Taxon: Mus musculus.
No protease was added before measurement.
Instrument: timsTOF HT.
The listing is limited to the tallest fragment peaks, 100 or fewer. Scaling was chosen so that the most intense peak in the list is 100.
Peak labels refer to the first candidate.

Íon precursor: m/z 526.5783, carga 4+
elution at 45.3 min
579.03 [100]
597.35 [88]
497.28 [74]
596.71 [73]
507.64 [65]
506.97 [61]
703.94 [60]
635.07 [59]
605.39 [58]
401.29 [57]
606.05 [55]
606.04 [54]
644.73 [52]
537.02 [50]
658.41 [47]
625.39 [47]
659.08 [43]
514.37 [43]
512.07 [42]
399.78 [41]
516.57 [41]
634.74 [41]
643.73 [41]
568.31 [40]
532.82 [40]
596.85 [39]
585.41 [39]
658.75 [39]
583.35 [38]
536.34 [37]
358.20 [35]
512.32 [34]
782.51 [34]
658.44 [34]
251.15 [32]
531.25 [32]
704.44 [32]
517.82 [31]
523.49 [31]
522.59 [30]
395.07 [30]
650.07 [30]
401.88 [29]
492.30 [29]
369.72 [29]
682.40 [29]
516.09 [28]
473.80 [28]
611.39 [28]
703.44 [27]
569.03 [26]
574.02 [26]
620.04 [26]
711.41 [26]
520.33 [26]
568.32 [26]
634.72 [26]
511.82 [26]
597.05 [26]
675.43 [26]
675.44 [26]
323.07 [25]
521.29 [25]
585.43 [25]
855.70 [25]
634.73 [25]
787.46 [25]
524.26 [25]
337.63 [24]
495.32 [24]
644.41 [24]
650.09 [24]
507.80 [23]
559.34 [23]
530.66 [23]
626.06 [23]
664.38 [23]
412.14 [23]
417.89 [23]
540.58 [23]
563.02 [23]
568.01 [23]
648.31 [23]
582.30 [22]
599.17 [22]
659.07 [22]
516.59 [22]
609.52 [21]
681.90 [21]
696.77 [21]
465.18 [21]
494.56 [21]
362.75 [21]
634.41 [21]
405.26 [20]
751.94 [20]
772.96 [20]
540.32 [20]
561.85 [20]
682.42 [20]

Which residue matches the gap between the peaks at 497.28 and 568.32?
The separation is 71.04, consistent with alanine (A) at residue mass 71.04.

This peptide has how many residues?
19 residues.

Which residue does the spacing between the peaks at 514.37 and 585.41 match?
Observed 71.04, residue mass 71.04, matched to alanine (A).

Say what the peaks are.
401.29 → y3
514.37 → y4
585.41 → y5
520.33 → y9++
605.39 → y11++
536.34 → y15+++
579.03 → y16+++
497.28 → b4
568.32 → b5
369.72 → b7++
532.82 → b10++
596.85 → b11++
681.90 → b13++
506.97 → b14+++
530.66 → b15+++
606.04 → b17+++
643.73 → b18+++
362.75 → y6-NH3++
511.82 → y9-NH3++
703.44 → y13-NH3++
664.38 → b6-NH3
540.32 → a5
682.40 → b13++ isotope

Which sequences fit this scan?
{"(ac)-AVRQALGRGLQLGRALLLR": "99%"}

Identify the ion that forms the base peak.
m/z 579.03 represents y16+++, namely the last 16 residues (QALGRGLQLGRALLLR), charge 3+.